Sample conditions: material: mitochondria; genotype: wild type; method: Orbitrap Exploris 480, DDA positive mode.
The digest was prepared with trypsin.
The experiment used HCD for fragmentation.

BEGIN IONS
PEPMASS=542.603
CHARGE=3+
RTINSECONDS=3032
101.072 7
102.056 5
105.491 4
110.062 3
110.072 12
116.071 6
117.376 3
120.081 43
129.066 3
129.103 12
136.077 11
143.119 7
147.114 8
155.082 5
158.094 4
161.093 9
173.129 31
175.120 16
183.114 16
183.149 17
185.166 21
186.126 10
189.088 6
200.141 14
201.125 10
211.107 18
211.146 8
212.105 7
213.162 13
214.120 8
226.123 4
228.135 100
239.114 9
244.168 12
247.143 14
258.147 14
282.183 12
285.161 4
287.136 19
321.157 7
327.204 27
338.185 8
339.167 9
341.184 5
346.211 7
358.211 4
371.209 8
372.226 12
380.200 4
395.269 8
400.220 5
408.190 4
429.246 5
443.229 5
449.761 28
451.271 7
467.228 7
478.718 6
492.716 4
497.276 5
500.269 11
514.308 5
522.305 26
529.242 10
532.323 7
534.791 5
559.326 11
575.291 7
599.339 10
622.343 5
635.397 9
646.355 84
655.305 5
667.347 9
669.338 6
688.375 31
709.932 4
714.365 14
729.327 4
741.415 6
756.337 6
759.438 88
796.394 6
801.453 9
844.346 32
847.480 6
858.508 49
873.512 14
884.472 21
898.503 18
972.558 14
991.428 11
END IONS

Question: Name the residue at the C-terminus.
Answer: R, arginine.

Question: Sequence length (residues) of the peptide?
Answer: Number of residues: 13.

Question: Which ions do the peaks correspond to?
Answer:
  102.056 immonium E
  120.081 immonium F
  136.077 immonium Y
  158.094 y1-NH3+
  175.120 y1+
  321.157 y2-NH3+
  338.185 y2+
  371.209 b3+
  451.271 y3+
  467.228 b4-H2O+
  522.305 y4+
  635.397 y5+
  729.327 b6+
  844.346 b7+
  991.428 b8+

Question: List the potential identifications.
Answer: {"RVDNEDDFIALYR": "99%"}